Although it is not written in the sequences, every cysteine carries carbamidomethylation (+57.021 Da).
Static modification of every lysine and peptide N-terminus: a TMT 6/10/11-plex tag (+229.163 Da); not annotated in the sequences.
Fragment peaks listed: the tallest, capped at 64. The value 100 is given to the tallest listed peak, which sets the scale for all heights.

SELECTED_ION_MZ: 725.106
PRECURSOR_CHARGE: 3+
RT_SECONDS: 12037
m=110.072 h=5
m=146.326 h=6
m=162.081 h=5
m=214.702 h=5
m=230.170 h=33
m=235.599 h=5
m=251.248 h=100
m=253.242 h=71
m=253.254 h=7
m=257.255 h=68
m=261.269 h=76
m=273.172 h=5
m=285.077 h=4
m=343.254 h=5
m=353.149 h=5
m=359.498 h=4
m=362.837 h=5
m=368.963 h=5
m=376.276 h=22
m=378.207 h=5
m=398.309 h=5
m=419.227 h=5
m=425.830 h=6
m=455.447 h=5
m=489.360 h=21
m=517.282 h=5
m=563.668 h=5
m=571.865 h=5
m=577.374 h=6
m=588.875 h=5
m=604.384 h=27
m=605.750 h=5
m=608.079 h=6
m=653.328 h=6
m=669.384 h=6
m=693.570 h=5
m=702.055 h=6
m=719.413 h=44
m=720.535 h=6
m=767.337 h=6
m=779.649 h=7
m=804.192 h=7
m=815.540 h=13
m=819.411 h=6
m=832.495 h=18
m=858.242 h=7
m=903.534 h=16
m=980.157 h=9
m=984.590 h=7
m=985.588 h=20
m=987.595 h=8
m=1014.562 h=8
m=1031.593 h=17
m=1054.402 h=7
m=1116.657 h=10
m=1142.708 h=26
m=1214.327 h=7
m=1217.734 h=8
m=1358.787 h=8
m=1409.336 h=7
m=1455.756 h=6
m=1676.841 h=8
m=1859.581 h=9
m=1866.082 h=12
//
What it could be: {"IKDVIDQAIDDLK": 0.99}
Modified residues: only the fixed ones
Molecular formula: C89[13C]12H172N19[15N]3O29
Theoretical neutral mass: 2172.2974 Da
Bond coverage: 9 of 12
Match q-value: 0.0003
Protein's organism: Mytilus galloprovincialis
Precursor neutral mass: 2172.296 Da
Order not fixed by the main ion series: K2-D3, V4-D6
Annotated peaks:
whole tag: 230.170
b1: 343.254
y1: 376.276
y2: 489.360
b6^2: 571.865
y3: 604.384
y4: 719.413
b3: 815.540
y5: 832.495
y6: 903.534
y7-NH3: 1014.562
y7: 1031.593
b6: 1142.708
y10: 1358.787

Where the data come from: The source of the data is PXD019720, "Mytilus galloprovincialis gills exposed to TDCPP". The biological source of the sample is Mytilus galloprovincialis. Gill proteins extracted in urea/thiourea/CHAPS, pooled (4 gills), acetone-precipitated, reduced, alkylated, trypsin-digested, TMT6plex-labelled, high-pH reversed-phase fractionated (8 fractions); nanoLC-MS/MS on an LTQ Orbitrap Elite. Conditions of this sample: run type: fraction series; material: gills; mixed conditions: control, solvent control (acetone) and TDCPP 10 µg/L at 7 and 28 days; extract: high pH reversed-phase peptide fraction; fraction: fraction 5. Cleaved with trypsin. Mass spectrometer used: LTQ Orbitrap Elite.